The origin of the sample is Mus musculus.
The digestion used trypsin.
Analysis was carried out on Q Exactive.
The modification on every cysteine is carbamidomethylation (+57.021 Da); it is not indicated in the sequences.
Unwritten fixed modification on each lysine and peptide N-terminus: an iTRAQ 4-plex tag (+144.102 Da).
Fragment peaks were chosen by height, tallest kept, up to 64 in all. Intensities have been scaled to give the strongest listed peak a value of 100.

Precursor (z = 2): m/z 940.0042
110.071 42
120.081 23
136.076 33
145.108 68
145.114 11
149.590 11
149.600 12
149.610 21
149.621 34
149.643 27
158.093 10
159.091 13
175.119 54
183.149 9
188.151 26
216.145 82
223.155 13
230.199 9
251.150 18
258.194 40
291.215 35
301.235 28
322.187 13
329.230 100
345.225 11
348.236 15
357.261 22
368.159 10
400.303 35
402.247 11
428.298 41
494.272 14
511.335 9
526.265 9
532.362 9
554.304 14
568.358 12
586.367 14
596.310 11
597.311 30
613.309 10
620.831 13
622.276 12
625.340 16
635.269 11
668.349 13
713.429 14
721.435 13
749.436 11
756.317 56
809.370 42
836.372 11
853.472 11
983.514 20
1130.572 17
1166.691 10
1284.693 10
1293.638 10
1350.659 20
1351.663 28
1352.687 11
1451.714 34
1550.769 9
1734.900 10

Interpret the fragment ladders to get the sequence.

For precursor m/z 940.0042 and charge 2+: neutral mass 1877.994 Da.

Series: y; read from: C-terminus; start: water plus a proton (19.018):
y1 175.119: +156.101 = R
y(n) 554.304: +379.185 = unidentified residues
y(n) 625.340: +71.036 = A
y(n) 983.514: +358.174 = unidentified residues
y(n) 1130.572: +147.058 = F
y(n) 1293.638: +163.066 = Y
y(n) 1350.659: +57.021 = G
y(n) 1451.714: +101.055 = T
y(n) 1550.769: +99.055 = V
Delta mass, final y ion to intact peptide (MH+): 328.23 = a mass that would fit A + L/I, after taking off the terminal +144.10

Starting from a proton (1.007), the b series reads from the N-terminus:
b1 216.145: +215.138 = A with the terminal +144.10
b2 329.230: +113.085 = L/I
b3 428.298: +99.068 = V
b5 586.367: +158.069 = a mass that would fit A + S, or G + T
b6 749.436: +163.069 = Y

Sequence with mass gaps: ALVTGYF[358.174]A[379.185]R. Any L could be I.

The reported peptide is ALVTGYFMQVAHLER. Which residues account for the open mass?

358.174: MQV, 358.167 by calculation
379.185: HLE, 379.186 by calculation
Whole peptide: calculated 1877.994 Da, measured 1877.994.

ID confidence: very high
Peak labels:
| m/z | ion |
|---|---|
| 329.23 | b2 |
| 216.15 | b1 |
| 145.11 | cleaved tag |
| 175.12 | y1 |
| 110.07 | immonium H |
| 428.30 | b3 |
| 400.30 | a3 |
| 1451.71 | y12 |
| 136.08 | immonium Y |
| 301.24 | a2 |
| 1351.66 | y11 iso1 |
| 188.15 | a1 |
| 120.08 | immonium F |
| 1350.66 | y11 |
| 983.51 | y8 |
| 251.15 | internal HL |
| 1130.57 | y9 |
| 625.34 | y5 |
| 554.30 | y4 |
| 586.37 | b5 |
| 322.19 | internal AHL |
| 223.16 | internal HL-CO |
| 721.44 | a6 |
| 568.36 | b5-H2O |
| 749.44 | b6 |
| 368.16 | internal GYF |
| 158.09 | y1-NH3 |
| 1293.64 | y10 |
| 511.34 | b4-H2O |
| 1550.77 | y13 |